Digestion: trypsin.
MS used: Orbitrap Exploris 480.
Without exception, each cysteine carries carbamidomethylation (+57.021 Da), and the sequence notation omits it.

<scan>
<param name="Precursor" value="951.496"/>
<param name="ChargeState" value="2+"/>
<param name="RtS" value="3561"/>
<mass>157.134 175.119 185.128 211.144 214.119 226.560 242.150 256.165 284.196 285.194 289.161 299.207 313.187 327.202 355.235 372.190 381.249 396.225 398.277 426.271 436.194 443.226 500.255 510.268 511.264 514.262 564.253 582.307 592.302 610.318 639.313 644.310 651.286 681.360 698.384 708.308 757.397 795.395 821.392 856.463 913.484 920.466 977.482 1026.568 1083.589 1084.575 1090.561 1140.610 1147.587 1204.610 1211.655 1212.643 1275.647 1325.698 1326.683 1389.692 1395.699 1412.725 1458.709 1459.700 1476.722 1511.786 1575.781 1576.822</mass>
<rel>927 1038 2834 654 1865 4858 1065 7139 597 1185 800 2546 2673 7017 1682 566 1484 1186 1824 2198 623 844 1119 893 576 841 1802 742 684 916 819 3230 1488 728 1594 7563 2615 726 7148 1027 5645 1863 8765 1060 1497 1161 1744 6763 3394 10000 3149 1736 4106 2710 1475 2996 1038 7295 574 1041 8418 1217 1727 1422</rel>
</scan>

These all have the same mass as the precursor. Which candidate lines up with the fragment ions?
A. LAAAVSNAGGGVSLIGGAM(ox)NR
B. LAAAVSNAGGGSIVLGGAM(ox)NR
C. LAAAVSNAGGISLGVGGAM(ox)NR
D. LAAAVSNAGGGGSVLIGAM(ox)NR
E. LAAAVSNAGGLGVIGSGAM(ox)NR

It's E: LAAAVSNAGGLGVIGSGAM(ox)NR. Count of matched b and y ions: 16 for A, 16 for B, 17 for C, 16 for D and 21 for E.

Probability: 0.99
Labelled peaks:
  1204.610 y13
  977.482 y10
  1476.722 y16
  708.308 y7
  1412.725 y16-CH4SO
  821.392 y8
  256.165 b3
  327.202 b4
  1140.610 y13-CH4SO
  913.484 y10-CH4SO
  1275.647 y14
  1147.587 y12
  644.310 y7-CH4SO
  1211.655 y14-CH4SO
  1389.692 y15
  185.128 b2
  1325.698 y15-CH4SO
  313.187 AAAV internal
  757.397 y8-CH4SO
  299.207 a4
  426.271 b5
  214.119 AAA internal
  920.466 y9
  398.277 a5
  564.253 y5
  1090.561 y11
  1575.781 y17
  698.384 b8
  1083.589 y12-CH4SO
  651.286 y6
  1511.786 y17-CH4SO
  500.255 y5-CH4SO
  242.150 AAV internal
  1026.568 y11-CH4SO
  1459.700 y16-NH3
  175.119 y1
  856.463 y9-CH4SO
  157.134 a2
  610.318 b7-NH3
  289.161 y2
  681.360 b8-NH3
  795.395 b10-NH3
  436.194 y3
  1458.709 y16-H2O
  372.190 AVSN internal